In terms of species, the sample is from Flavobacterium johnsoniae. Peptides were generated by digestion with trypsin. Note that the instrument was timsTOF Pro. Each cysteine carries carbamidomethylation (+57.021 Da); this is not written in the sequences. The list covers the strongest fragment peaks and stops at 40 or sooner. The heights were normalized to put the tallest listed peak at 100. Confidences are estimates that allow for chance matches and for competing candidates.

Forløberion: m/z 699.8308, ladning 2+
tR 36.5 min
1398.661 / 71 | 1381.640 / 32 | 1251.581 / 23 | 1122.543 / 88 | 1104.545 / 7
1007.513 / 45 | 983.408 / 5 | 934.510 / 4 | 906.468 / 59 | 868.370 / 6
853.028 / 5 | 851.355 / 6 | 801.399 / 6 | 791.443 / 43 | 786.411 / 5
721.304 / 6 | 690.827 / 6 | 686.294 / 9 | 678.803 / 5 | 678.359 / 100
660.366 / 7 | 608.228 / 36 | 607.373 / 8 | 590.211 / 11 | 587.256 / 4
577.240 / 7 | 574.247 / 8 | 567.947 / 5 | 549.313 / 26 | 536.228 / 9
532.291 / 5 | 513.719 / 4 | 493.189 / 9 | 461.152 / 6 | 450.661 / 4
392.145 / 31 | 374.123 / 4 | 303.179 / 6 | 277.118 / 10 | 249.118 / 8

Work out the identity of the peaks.
* 303.18 = y3 +GAR
* 549.31 = y5 +FV
* 678.36 = y6 +E
* 791.44 = y7 +I
* 906.47 = y8 +D
* 1007.51 = y9 +T
* 1122.54 = y10 +D
* 1251.58 = y11 +E
* 277.12 = b2 +FE
* 392.15 = b3 +D
* 493.19 = b4 +T
* 608.23 = b5 +D
* 721.30 = b6 +I
* 532.29 = y5-NH3
* 1104.55 = y10-H2O
* 590.21 = b5-H2O
* 690.83 = precursor-H2O^2+
* 1398.66 = precursor
* 461.15 = int EDTD

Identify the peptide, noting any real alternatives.
FEDTDIEFVGAR
ID confidence: 0.99

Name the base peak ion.
m/z 678.359 is identified as y6, representing the last 6 residues (EFVGAR), charge 1+.

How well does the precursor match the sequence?
Against the calculated m/z of 699.8304, the error is +0.5 ppm.

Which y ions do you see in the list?
y3, y5, y6, y7, y8, y9, y10 and y11.

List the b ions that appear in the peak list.
b2, b3, b4, b5 and b6.